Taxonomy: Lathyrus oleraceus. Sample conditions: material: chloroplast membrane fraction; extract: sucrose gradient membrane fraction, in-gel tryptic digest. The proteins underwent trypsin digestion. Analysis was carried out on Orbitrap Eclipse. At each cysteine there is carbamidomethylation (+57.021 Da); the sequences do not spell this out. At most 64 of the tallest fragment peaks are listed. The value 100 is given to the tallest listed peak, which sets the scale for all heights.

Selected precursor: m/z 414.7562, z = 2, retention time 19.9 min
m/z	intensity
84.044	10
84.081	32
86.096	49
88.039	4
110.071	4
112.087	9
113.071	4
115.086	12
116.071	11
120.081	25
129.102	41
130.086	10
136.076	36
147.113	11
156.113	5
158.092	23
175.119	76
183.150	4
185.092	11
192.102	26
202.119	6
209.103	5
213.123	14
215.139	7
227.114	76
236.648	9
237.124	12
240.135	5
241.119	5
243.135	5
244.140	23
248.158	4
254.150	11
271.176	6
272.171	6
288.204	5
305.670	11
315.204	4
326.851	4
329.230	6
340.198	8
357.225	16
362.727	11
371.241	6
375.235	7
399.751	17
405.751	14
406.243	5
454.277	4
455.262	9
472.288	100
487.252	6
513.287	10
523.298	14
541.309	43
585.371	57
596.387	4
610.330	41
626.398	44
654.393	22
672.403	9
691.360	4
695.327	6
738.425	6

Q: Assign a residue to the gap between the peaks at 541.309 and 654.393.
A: Between the peaks lies a gap of 113.084, matching leucine or isoleucine (L/I), for which the residue mass is 113.084.

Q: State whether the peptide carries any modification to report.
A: Negative.

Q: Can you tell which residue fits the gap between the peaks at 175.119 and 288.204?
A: The peaks are 113.085 apart, matching leucine or isoleucine (L/I) with residue mass 113.084.

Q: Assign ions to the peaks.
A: y1 (175.12); y2 (288.20); y3 (375.24); y4 (472.29); y4++ (236.65); y5 (585.37); y6++ (371.24); b2 (244.14); b3 (357.23); b4 (454.28); b5 (541.31); b6 (654.39); y1-NH3 (158.09); y2-NH3 (271.18); y4-NH3 (455.26); y6-NH3++ (362.73); b2-NH3 (227.11); b3-NH3 (340.20); b5-H2O (523.30); a3 (329.23); a6 (626.40); parent-H2O++ (405.75); parent-NH3++ (406.24); int. PS (185.09); Imm-L/I (86.10); Imm-R-NH3 (112.09)

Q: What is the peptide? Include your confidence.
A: SRLPSLR
Match confidence: high, 99%

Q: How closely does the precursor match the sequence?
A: Theoretical m/z = 414.7561, thus error = +0.1 ppm.

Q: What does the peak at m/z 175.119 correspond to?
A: Identity of m/z 175.119: y1 - the last residue (R), charge 1+.

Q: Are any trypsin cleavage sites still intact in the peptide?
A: The sequence shows 1: after R2.

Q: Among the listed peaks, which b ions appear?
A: b2, b3, b4, b5 and b6.